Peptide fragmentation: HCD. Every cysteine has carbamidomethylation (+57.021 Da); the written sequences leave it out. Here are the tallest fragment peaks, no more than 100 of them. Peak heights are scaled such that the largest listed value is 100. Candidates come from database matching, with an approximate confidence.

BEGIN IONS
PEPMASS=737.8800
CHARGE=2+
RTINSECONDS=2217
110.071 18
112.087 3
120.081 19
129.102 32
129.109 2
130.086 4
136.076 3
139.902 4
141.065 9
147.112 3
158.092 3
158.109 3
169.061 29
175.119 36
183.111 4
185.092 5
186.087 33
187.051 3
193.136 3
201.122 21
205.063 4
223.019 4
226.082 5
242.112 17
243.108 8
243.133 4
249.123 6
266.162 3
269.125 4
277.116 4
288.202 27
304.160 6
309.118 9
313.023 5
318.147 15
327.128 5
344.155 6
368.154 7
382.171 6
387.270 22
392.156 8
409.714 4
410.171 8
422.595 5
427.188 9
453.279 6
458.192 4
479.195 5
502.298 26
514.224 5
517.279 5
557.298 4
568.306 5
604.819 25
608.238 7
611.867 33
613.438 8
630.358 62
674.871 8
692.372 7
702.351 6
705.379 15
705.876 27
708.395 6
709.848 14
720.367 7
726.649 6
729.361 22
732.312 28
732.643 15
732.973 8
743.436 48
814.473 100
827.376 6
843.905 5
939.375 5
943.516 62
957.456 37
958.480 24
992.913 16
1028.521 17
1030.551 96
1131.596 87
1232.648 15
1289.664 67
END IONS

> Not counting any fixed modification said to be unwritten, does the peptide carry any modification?
No, there is none to report.

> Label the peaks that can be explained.
m/z 175.119: y1
m/z 288.202: y2
m/z 387.270: y3
m/z 502.298: y4
m/z 630.358: y5
m/z 743.436: y6
m/z 814.473: y7
m/z 943.516: y8
m/z 1030.551: y9
m/z 1131.596: y10
m/z 1232.648: y11
m/z 1289.664: y12
m/z 186.087: b2
m/z 243.108: b3
m/z 344.155: b4
m/z 732.312: b8
m/z 557.298: y10-H2O++
m/z 169.061: b2-NH3
m/z 226.082: b3-NH3
m/z 327.128: b4-NH3
m/z 427.188: b5-H2O
m/z 514.224: b6-H2O
m/z 827.376: b9-H2O
m/z 158.092: a2
m/z 729.361: precursor-NH3++
m/z 112.087: R-NH3 immonium

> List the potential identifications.
GQGTTSEAIQDVIR (prob. 0.99)